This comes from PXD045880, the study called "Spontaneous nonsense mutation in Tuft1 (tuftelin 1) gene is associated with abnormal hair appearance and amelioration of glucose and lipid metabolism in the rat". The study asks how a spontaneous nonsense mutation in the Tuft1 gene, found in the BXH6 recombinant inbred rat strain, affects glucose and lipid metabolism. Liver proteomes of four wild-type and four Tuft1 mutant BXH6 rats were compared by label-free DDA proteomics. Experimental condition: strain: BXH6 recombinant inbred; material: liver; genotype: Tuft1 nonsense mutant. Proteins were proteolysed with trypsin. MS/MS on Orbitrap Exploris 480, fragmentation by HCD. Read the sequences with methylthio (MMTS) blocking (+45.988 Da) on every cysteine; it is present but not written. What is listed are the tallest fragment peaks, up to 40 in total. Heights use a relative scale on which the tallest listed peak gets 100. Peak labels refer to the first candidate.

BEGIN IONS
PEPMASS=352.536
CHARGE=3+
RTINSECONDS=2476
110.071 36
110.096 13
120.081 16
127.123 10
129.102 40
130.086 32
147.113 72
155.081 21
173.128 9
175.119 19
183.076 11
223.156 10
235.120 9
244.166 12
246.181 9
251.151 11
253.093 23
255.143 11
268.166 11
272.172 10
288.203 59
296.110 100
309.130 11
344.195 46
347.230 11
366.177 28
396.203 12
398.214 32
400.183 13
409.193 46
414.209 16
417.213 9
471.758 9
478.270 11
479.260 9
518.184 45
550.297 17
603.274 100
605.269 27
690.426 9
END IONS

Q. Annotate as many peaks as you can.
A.
- y1, 147.113
- y2, 246.181
- y3, 347.230
- y4, 478.270
- y6, 690.426
- y8^2, 471.758
- b3, 366.177
- b4, 479.260
- y1-H2O, 129.102
- y1-NH3, 130.086
- Imm-H, 110.071

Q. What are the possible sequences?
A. LDHIVMTVK (confidence 99%)

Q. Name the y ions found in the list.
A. y1, y2, y3, y4, y6 and y8.

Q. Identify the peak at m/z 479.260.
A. The peak at m/z 479.260 is assigned to b4, which represents the first 4 residues (LDHI), charge 1+.